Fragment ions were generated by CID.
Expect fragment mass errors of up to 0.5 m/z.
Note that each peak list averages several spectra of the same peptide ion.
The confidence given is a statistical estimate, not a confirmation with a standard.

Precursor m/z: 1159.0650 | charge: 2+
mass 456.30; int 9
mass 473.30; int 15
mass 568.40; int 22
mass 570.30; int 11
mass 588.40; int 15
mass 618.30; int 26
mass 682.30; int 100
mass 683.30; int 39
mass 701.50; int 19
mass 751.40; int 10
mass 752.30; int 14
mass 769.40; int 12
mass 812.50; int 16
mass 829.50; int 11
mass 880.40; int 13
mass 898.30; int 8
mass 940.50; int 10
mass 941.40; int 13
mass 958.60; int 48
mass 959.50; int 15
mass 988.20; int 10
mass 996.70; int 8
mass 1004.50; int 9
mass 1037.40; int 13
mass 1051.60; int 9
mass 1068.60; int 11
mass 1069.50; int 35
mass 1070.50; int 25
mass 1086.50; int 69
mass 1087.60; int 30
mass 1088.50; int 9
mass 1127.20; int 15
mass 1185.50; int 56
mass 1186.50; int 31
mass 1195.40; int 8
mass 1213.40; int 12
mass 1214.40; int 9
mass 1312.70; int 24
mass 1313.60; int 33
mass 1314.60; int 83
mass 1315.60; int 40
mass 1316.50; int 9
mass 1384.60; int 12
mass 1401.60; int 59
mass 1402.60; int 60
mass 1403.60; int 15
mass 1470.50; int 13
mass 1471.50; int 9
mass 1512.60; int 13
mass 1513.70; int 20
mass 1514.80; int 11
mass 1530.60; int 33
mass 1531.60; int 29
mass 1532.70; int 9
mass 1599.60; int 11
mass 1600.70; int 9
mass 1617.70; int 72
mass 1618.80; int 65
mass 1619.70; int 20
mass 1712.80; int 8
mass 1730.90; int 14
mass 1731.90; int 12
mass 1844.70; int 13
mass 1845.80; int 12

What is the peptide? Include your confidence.
- EPVM(ox)NLSESEVQEQLDNLVK (firm, 99%)

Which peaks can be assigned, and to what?
y4 473.30; y5 588.40; y7 829.50; y8 958.60; y9 1086.50; y10 1185.50; y11 1314.60; y12 1401.60; y13 1530.60; y14 1617.70; y15 1730.90; y17^2+ 996.70; y8-H2O 940.50; y8-NH3 941.40; y9-NH3 1069.50; y12-NH3 1384.60; y13-H2O 1512.60; y13-NH3 1513.70; b6-H2O 682.30; b7-H2O 769.40; b8-H2O 898.30; b11-H2O 1213.40; b13-H2O 1470.50; y5-H2O or b5-NH3 570.30; y6 or y12^2+ 701.50; b14-NH3 or y14-H2O 1599.60; b16 or y16 1844.70; b6-H2O M+1 683.30; y8 M+1 959.50; y9-NH3 M+1 1070.50; y9 M+1 1087.60; y10 M+1 1186.50; y11 M+1 1315.60; y12 M+1 1402.60; y13-NH3 M+1 1514.80; y13 M+1 1531.60; y14 M+1 1618.80; y15 M+1 1731.90

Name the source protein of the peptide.
UPF0502 protein YceH (yceH, P29217), residues 45 to 64.